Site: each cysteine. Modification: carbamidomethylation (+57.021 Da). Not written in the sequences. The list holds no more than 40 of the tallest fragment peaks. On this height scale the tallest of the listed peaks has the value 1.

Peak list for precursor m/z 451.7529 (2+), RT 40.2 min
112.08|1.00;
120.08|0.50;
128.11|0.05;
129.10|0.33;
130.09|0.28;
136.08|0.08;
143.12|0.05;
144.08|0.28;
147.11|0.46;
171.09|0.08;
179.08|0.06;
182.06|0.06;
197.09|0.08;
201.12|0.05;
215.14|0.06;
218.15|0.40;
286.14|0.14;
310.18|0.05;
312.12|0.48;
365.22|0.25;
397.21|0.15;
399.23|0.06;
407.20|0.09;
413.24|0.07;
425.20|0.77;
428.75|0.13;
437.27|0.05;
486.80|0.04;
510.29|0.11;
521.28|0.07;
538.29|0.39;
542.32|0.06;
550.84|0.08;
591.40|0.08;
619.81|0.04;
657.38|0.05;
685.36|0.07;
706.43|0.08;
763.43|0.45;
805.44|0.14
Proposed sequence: [Acetyl]-PGDLIFAK
Confidence in the match: confident
Precursor error: +0.4 ppm | Intensity explained: 78% | Protein: PC4 and SFRS1-interacting protein (PSIP1, O75475)
Identified fragments: 147.11: y1 | 218.15: y2 | 365.22: y3 | 763.43: y7 | 197.09: b2 | 312.12: b3 | 425.20: b4 | 538.29: b5 | 129.10: y1-H2O | 130.09: y1-NH3 | 201.12: y2-NH3 | 179.08: b2-H2O | 407.20: b4-H2O | 112.08: a1 | 397.21: a4 | 510.29: a5 | 286.14: GDL internal | 120.08: immonium F

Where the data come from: Biological source: Homo sapiens. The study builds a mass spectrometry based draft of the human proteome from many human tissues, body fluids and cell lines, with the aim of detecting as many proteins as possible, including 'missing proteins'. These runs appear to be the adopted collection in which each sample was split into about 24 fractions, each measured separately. Protease used: trypsin. Peptides were fragmented with HCD.